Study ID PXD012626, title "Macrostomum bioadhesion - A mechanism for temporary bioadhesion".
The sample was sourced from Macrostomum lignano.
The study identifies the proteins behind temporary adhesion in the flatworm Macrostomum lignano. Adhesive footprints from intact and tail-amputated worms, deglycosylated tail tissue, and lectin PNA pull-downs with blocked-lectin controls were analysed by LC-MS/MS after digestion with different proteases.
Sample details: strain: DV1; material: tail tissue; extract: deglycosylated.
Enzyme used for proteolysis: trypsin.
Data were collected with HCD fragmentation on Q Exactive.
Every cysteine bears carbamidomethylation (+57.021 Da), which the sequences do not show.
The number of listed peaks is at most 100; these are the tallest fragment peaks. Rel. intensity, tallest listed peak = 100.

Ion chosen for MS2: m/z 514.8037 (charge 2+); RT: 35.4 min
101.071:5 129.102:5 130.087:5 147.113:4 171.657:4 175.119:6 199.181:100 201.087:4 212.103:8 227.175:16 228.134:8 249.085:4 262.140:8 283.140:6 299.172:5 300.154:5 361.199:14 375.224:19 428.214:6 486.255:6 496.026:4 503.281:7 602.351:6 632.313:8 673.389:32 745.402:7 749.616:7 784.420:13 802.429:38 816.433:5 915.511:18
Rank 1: ILEAVQLDK (99%)
Mods: none
Molecular formula: C46H81N11O15
Error: +1.4 ppm
Matched intensity: 81%
Bond coverage: 8 of 8
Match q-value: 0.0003
Stretches of unproven order: none
Identified fragments:
101.07 → immonium Q
129.10 → y1-H2O
130.09 → y1-NH3
147.11 → y1
199.18 → a2
201.09 → int EA
227.18 → b2
228.13 → int VQ
262.14 → y2
299.17 → int AVQ
300.15 → int EAV
375.22 → y3
428.21 → int EAVQ
486.26 → y4-NH3
503.28 → y4
602.35 → y5
673.39 → y6
784.42 → y7-H2O
802.43 → y7
915.51 → y8
Looks chimeric with: NPALAAEWR (2+, m/z 514.27): y1 175.12, b2 212.10, b3 283.14, y2 361.20, y5 632.31, y6 745.40, y7 816.43